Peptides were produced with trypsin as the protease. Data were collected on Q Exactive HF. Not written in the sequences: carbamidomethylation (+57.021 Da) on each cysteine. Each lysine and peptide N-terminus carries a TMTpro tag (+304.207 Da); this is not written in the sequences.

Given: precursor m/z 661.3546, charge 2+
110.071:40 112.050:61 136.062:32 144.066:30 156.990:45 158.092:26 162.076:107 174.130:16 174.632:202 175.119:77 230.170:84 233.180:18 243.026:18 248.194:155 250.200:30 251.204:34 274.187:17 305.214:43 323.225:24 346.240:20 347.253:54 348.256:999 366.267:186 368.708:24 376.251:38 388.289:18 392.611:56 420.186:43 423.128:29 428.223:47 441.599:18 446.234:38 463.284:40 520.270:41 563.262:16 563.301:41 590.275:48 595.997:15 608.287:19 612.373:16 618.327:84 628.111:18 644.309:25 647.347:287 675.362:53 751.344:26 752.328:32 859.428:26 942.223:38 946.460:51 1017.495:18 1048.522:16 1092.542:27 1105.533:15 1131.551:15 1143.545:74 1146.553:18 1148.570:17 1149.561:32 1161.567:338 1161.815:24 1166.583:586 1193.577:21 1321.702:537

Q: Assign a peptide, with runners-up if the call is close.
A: ASPDGSQTVR (confidence 0.98)

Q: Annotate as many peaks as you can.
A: 175.12 -> y1+, 274.19 -> y2+, 647.35 -> y6+, 859.43 -> y8+, 946.46 -> y9+, 376.25 -> b1+, 463.28 -> b2+, 675.36 -> b4+, 1048.52 -> b8+, 158.09 -> y1-NH3+, 348.26 -> a1+, 1321.70 -> precursor+, 305.21 -> whole tag

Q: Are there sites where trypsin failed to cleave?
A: Missed cleavages: none.

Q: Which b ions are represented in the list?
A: b1, b2, b4 and b8.

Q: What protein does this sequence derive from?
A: Disks large-associated protein 1 (Dlgap1, P97836), residues 168 to 177.

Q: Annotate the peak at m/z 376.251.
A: m/z 376.251, ion b1+, the first residue (A), charge 1+.